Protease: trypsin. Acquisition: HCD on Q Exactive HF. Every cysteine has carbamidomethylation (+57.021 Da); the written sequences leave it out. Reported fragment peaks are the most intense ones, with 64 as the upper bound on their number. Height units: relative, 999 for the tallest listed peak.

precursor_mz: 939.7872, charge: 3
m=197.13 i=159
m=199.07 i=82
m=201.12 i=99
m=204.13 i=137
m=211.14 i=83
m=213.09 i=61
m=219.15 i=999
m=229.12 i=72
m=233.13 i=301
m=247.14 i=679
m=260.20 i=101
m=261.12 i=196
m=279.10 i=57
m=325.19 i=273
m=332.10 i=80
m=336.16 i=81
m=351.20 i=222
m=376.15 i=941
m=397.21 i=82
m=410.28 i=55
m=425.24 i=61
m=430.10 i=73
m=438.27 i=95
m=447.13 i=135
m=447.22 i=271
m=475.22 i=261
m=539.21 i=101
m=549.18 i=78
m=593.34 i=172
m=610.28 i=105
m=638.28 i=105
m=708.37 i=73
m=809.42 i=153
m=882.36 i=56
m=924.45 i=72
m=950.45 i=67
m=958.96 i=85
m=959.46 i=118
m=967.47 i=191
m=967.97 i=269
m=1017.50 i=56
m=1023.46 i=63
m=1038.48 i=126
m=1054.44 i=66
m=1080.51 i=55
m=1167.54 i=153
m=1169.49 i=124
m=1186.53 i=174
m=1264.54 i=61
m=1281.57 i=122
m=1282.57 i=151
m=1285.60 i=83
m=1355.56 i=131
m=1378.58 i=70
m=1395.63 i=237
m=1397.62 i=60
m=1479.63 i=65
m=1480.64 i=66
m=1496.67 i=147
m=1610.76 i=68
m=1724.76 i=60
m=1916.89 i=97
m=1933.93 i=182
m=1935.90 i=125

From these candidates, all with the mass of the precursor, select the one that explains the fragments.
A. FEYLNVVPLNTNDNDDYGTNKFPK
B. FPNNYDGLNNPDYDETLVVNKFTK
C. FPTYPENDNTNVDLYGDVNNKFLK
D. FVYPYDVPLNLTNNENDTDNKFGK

Choose D, FVYPYDVPLNLTNNENDTDNKFGK. b and y ions matched to peaks: 0 for A, 1 for B, 2 for C and 14 for D.

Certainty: 0.99
Assignments:
a2	219.15
PYD internal	376.15
b2	247.14
YP-CO internal	233.13
PLN internal	325.19
y17++ iso1	967.97
PYDV internal	475.22
y12	1395.63
y3	351.20
YP internal	261.12
y17++	967.47
y17	1933.93
y5	593.34
VP internal	197.13
y10	1167.54
y7	809.42
y11 iso1	1282.57
y13	1496.67
y2	204.13
y9	1038.48
y11	1281.57
y17-NH3++ iso1	959.46
YPYD internal	539.21
y17-NH3	1916.89
PLNL internal	438.27
y17-NH3++	958.96
PL internal	211.14
y6	708.37
y8	924.45
y12-NH3	1378.58
y13-NH3 iso1	1480.64
y13-NH3	1479.63
DVPL internal	425.24
y11-NH3	1264.54
YD internal	279.10